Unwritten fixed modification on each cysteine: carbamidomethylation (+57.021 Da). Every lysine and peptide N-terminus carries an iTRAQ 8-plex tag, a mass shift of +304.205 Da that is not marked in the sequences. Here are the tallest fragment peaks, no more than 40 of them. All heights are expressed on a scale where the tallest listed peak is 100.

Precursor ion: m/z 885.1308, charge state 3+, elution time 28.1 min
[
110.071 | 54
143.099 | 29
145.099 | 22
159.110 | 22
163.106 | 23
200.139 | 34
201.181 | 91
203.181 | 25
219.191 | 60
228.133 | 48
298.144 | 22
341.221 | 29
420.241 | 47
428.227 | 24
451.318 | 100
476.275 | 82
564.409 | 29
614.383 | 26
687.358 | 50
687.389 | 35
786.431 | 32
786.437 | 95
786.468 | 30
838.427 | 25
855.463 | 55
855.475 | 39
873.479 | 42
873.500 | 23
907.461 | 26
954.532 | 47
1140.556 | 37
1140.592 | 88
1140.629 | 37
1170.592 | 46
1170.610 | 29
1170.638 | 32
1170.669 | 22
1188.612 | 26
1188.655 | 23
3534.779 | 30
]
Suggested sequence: GNPNVSVESVILPDGEQYK - 90%
Calculated monoisotopic mass: 2652.4220 Da
Error: -19.4 ppm
Intensity explained: 36%
Bonds covered: 7 of 18
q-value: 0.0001
From protein: 3-dehydroquinate synthase, chloroplastic (Ahy_Scaffold1g107126, A0A444WUN5)
Taxon: Arachis hypogaea
What each peak is: 451.318 is y1 | 476.275 is b2 | 614.383 is y2 | 786.437 is b5 | 855.463 is b6-H2O | 873.479 is b6 | 954.532 is b7-H2O | 1140.592 is y7 | 1170.610 is b9-H2O | 1188.612 is b9

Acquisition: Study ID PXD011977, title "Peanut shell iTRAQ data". Sample species: Arachis hypogaea. The sample: run type: fraction series; material: shell; extract: high-pH reversed-phase peptide fraction; itraq channels: mixed treatment conditions. Peptides were produced with trypsin as the protease. Recorded on TripleTOF 5600.